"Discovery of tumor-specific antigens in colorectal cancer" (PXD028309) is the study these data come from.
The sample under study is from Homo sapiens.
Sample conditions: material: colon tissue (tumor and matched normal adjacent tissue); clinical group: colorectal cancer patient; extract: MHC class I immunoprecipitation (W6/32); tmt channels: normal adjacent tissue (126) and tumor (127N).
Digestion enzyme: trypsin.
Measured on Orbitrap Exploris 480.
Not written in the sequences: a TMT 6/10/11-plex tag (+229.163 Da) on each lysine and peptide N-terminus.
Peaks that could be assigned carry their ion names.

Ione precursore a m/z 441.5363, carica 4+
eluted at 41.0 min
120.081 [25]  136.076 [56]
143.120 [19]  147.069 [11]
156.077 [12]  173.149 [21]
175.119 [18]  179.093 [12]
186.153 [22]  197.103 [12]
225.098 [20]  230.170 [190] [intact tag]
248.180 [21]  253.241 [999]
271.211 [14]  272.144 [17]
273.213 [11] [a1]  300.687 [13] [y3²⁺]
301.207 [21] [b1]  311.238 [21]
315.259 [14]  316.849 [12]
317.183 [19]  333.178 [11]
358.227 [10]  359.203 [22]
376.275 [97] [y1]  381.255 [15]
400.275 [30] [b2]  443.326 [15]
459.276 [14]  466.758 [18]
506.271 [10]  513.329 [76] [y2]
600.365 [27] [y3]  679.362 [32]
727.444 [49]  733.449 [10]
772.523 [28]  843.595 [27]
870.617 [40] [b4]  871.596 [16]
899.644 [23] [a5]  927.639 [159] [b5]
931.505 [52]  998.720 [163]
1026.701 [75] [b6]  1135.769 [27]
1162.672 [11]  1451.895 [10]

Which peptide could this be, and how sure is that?
AVLKGVHSHK (99%)

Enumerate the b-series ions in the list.
b1, b2, b4, b5 and b6.

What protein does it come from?
Large ribosomal subunit protein uL23 (RPL23A, P62750), residues 27 to 36.

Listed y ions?
y1, y2 and y3.